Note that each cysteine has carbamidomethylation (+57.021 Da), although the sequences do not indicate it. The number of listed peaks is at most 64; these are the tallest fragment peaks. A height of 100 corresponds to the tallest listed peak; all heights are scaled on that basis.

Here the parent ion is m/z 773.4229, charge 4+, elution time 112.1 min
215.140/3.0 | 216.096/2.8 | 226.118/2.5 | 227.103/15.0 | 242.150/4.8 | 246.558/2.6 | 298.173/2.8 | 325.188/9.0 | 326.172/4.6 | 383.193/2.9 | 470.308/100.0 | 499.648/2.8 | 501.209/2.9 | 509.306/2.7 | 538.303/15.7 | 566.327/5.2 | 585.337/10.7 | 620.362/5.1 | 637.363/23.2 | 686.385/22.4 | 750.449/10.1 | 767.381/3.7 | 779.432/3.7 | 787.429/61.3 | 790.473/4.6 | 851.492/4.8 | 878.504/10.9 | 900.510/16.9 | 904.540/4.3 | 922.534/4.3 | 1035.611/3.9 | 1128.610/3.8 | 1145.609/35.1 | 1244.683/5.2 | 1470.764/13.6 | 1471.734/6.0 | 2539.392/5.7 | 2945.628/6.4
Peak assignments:
ion	m/z
y4+	470.308
y5+	585.337
y6+	686.385
y7+	787.429
y8+	900.510
y11+	1145.609
y12+	1244.683
y14+	1470.764
b3+	242.150
b7+	566.327
b9+	779.432
b10+	878.504
IT internal	215.140
NT internal	216.096
PAG internal	226.118
PE internal	227.103
PAGV internal	325.188
PEV internal	326.172
PEVG internal	383.193
Peptide call: AGIPAGVVNVITALENTPEVGSTLTTDPVVR 90%
Theoretical neutral mass: 3089.6608 Da; Bond coverage: 12 of 30; From protein: Succinate-semialdehyde dehydrogenase (SMACR_00212, A0A8S9A7Z7); Position in protein: 243-273; Order not fixed by the main ion series: A1-I3, P4-V7, V8-N9, I11-T17, P18-E19, G21-T23, P28-R31

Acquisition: The origin of the sample is Sordaria macrospora. Conditions of this sample: strain: R19027 (wild type); genotype: wild type; genome: PRJNA391581; material: mycelium; time: 7 days; medium: BMM liquid medium; method: trypsin digestion, pH 8. Enzyme: trypsin.